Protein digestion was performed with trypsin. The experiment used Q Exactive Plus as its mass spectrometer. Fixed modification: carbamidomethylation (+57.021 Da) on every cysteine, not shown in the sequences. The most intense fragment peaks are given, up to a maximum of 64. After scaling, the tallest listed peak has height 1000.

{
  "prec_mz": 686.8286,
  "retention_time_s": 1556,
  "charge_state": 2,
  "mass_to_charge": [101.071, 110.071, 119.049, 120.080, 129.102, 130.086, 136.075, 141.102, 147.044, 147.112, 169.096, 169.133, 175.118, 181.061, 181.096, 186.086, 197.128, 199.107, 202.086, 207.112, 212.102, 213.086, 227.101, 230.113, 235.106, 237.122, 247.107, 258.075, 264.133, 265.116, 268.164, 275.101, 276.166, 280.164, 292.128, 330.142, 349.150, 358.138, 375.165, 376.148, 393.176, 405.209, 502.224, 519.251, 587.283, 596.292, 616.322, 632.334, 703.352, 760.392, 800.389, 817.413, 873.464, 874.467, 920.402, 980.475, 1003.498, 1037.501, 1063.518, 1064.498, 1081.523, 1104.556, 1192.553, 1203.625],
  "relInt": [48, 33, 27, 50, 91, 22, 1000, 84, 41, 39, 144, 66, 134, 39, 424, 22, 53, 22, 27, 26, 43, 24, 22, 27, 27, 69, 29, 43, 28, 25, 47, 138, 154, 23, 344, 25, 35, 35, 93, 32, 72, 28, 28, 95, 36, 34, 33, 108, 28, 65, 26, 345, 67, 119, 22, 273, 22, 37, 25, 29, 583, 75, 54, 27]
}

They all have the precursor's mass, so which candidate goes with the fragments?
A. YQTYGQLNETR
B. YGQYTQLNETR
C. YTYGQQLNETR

Select A (YQTYGQLNETR). b and y ions that find a matching peak: 11 for A, 7 for B and 7 for C.

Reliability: almost certain
Peak assignments: Q immonium (101.071); Y immonium (136.075); y1 (175.118); internal GQ (186.086); internal QT-H2O (212.102); internal QT (230.113); internal TY-CO (237.122); internal TY-H2O (247.107); a2 (264.133); internal TY (265.116); b2-NH3 (275.101); y2 (276.166); b2 (292.128); internal YGQ (349.150); b3-H2O (375.165); b3-NH3 (376.148); b3 (393.176); y3 (405.209); y4-NH3 (502.224); y4 (519.251); y10-H2O^2 (596.292); y5 (632.334); y6 (760.392); y7-NH3 (800.389); y7 (817.413); y8 (980.475); y9-H2O (1063.518); y9-NH3 (1064.498); y9 (1081.523); y10-NH3 (1192.553)